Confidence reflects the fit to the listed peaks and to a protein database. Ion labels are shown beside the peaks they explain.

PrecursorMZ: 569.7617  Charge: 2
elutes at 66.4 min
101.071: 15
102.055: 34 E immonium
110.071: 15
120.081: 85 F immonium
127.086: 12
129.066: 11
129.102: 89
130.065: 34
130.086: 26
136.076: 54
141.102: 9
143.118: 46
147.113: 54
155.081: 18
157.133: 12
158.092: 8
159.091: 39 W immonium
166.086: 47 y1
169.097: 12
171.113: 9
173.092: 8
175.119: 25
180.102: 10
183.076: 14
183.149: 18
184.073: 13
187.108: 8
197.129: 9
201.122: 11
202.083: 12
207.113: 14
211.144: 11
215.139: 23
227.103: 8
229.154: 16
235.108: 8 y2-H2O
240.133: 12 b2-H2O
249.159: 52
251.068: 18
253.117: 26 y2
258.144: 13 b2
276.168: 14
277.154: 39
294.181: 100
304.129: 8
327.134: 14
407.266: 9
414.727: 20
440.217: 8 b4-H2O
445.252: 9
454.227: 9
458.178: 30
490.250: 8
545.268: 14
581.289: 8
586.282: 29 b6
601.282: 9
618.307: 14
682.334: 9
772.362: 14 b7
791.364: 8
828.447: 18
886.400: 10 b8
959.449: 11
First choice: KEAEGAWNSF, very high, 99%
Formula: C51H71N13O17; Theoretical neutral mass: 1137.5091 Da; Mass error: -0.2 ppm; Cleavages seen: 5 of 9; From protein: PsbP C-terminal domain-containing protein (D9Q98_003781, A0A9D4YXG9); Neutral mass: 1137.509 Da; Cleavage: one end was not made by the enzyme; Order taken from the database: K1-E2, A3-A6

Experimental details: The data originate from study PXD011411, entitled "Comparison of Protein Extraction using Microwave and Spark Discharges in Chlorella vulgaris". The sample material stems from Chlorella vulgaris. Enzymatic digestion was performed using trypsin. Instrument used: Q Exactive. Fragmentation used: HCD.